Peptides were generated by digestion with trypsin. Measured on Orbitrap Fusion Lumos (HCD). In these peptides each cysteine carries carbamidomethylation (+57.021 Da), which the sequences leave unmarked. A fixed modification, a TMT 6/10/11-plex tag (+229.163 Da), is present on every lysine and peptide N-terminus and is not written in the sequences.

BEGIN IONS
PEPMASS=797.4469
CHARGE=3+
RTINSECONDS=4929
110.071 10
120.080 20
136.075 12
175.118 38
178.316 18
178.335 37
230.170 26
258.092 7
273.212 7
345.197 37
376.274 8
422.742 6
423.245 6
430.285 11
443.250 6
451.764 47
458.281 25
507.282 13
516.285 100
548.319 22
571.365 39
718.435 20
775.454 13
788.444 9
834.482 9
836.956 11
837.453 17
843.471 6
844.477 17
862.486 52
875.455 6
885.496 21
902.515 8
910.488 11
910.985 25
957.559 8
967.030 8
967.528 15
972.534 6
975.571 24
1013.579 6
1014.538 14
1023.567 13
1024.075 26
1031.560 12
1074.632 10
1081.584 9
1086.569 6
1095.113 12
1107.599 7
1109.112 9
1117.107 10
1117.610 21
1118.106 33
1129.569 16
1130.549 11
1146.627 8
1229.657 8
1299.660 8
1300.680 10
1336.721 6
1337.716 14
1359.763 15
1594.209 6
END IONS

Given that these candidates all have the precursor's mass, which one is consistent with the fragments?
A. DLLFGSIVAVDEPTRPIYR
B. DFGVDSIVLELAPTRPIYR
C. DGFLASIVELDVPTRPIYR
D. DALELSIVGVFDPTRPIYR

A fits best.

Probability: 99%
Ion assignments: y1 = 175.118 | y4 = 548.319 | y7 = 902.515 | y7 2+ = 451.764 | y8 = 1031.560 | y8 2+ = 516.285 | y15 2+ = 836.956 | y16 2+ = 910.488 | y17 2+ = 967.030 | y18 2+ = 1023.567 | b1 = 345.197 | b2 = 458.281 | b3 = 571.365 | b4 = 718.435 | b5 = 775.454 | b6 = 862.486 | b7 = 975.571 | b8 = 1074.632 | b11 = 1359.763 | y6-NH3 = 788.444 | y7-NH3 = 885.496 | y7-NH3 2+ = 443.250 | y8-NH3 = 1014.538 | y8-H2O 2+ = 507.282 | y9-NH3 = 1129.569 | y11-NH3 = 1299.660 | b6-H2O = 844.477 | b7-H2O = 957.559 | a2 = 430.285 | Imm-F = 120.080 | Imm-Y = 136.075 | tag ion = 230.170 | y15 2+ 13C = 837.453 | y16 2+ 13C = 910.985 | y17 2+ 13C = 967.528 | y18 2+ 13C = 1024.075